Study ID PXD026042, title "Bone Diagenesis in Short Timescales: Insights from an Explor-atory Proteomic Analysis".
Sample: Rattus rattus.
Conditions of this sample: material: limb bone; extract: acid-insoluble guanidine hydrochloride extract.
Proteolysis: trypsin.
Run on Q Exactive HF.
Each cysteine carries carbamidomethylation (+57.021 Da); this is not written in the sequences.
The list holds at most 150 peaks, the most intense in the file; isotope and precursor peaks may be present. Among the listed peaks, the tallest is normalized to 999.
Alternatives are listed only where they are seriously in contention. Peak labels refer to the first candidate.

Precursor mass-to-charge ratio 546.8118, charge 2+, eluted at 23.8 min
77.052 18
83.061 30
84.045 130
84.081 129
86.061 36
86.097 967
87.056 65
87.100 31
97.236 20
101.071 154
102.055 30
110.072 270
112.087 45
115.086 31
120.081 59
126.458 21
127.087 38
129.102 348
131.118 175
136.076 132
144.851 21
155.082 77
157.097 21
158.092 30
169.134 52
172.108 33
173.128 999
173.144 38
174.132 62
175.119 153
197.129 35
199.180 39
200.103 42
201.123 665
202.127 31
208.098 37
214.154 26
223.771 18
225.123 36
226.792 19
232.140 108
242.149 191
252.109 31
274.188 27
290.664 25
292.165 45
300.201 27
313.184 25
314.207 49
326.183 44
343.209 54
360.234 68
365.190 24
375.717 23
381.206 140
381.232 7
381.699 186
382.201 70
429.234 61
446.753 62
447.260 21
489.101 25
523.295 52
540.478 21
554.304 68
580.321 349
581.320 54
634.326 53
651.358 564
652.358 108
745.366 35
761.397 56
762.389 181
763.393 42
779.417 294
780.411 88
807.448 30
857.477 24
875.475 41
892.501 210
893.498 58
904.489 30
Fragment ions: imm Q-NH3 (84.05); imm K-NH3 (84.08); imm L/I (86.10); imm L/I iso1 (87.10); imm Q (101.07); imm R-NH3 (112.09); imm Y (136.08); y1-NH3 (158.09); internal QA-CO (172.11); a2 (173.13); a2 iso1 (174.13); y1 (175.12); internal QA (200.10); b2 (201.12); b2 iso1 (202.13); internal LQ-CO (214.15); y2 (232.14); internal LQ (242.15); y5++ (290.66); internal YK (292.17); internal LQA (313.18); b3 (314.21); y6++ (326.18); y3-NH3 (343.21); y3 (360.23); y7-NH3++ (381.70); y7-NH3++ iso1 (382.20); y8++ (446.75); y4 (523.30); y5 (580.32); y5 iso1 (581.32); y6-NH3 (634.33); y6 (651.36); y6 iso1 (652.36); y7-NH3 (762.39); y7-NH3 iso1 (763.39); y7 (779.42); y8-NH3 (875.48); y8 (892.50); y8 iso1 (893.50)
Putative IDs:
- SLLQAGYKGR - firm
Modifications: none | Monoisotopic mass: 1091.6087 Da | Bonds covered: 8 of 9 | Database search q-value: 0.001 | Cleavage: one end was not made by the enzyme | Residues whose order the peaks leave open: S1-L2